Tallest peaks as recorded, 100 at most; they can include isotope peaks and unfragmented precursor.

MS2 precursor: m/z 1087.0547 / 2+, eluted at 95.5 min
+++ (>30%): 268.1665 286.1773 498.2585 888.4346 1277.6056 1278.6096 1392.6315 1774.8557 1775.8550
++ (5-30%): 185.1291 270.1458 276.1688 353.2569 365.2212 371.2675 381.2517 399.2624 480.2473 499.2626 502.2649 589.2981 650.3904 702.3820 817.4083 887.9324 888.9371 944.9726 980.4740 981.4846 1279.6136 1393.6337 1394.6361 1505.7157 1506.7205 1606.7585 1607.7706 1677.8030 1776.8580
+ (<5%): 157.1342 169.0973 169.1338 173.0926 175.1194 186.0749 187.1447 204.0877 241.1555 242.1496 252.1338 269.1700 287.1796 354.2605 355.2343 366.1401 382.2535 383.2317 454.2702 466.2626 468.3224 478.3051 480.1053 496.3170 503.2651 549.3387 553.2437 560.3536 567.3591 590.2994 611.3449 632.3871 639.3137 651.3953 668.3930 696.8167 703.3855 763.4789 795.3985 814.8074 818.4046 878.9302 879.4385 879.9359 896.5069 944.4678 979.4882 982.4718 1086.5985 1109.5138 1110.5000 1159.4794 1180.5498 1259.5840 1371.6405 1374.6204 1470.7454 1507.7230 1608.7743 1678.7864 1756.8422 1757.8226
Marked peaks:
175.12 y1 +R
276.17 y2 +T
502.26 y4 +PE
589.30 y5 +S
702.38 y6 +I
817.41 y7 +D
980.47 y8 +Y
1109.51 y9 +E
1180.55 y10 +A
1277.61 y11 +P
639.31 y11(2+)
1392.63 y12 +D
696.82 y12(2+)
1505.72 y13 +L
1606.76 y14 +T
1677.80 y15 +A
1774.86 y16 +P
887.93 y16(2+)
944.47 y17(2+) +L
185.13 b2 +LA
286.18 b3 +T
399.26 b4 +L
496.32 b5 +P
567.36 b6 +A
668.39 b7 +T
896.51 b9 +LD
1259.58 y11-H2O
1374.62 y12-H2O
1756.84 y16-H2O
1757.82 y16-NH3
878.93 y16-H2O(2+)
268.17 b3-H2O
381.25 b4-H2O
478.31 b5-H2O
549.34 b6-H2O
650.39 b7-H2O
763.48 b8-H2O
157.13 a2
371.27 a4
468.32 a5
169.10 PA internal
173.09 AT internal
252.13 PAT-H2O internal
270.15 PAT internal
383.23 ATLP internal
498.26 PATLD internal
269.17 b3-H2O isotope
287.18 b3 isotope
382.25 b4-H2O isotope
499.26 PATLD internal isotope
503.27 y4 isotope
590.30 y5 isotope
651.40 b7-H2O isotope
703.39 y6 isotope
818.40 y7 isotope
879.44 y16-H2O(2+) isotope
879.94 y16-H2O(2+) 2nd isotope
888.43 y16(2+) isotope
888.94 y16(2+) 2nd isotope
981.48 y8 isotope
1278.61 y11 isotope
1279.61 y11 2nd isotope
1393.63 y12 isotope
1394.64 y12 2nd isotope
1506.72 y13 isotope
1507.72 y13 2nd isotope
1607.77 y14 isotope
1608.77 y14 2nd isotope
1775.86 y16 isotope
1776.86 y16 2nd isotope
ID: LATLPATLDPAEYDISPETR
Confidence in the match: 99%
Molecular formula: C96H153N23O34
Monoisotopic mass: 2172.0950 Da
Intensity explained: 90%
Backbone bonds with an ion: 17 of 19
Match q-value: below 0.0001
Species: Sus scrofa
Order not fixed by the main ion series: L1-A2, P17-E18

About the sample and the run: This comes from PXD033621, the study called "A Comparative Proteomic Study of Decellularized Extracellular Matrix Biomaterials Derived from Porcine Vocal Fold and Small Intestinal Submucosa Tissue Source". The sample is from Sus scrofa. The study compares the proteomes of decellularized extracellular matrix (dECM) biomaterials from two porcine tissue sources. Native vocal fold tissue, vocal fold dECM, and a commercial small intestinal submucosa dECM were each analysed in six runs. Sample details: material: vocal fold; treatment: decellularized. Proteins were cut into peptides with trypsin. Which instrument? Orbitrap Fusion.